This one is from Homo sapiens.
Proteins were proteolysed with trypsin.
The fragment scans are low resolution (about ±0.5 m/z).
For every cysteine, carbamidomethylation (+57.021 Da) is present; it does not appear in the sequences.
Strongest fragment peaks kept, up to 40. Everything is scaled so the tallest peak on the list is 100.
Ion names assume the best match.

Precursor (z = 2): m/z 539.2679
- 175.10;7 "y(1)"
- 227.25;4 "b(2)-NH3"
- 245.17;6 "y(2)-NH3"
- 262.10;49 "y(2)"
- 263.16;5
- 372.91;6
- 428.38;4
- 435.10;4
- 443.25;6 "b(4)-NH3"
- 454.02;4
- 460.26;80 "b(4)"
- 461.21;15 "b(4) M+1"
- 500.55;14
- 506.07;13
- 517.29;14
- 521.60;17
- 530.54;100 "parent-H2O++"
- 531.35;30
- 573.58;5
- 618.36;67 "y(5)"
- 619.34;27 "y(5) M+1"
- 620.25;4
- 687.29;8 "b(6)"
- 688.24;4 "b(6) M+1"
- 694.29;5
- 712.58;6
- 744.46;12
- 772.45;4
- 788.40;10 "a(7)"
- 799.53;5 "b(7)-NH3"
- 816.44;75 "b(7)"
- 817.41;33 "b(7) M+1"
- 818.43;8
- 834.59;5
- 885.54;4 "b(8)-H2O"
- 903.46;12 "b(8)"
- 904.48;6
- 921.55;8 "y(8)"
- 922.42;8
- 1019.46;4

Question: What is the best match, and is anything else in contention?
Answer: RSTDLNESR [99%]

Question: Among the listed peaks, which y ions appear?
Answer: y1, y2, y5 and y8.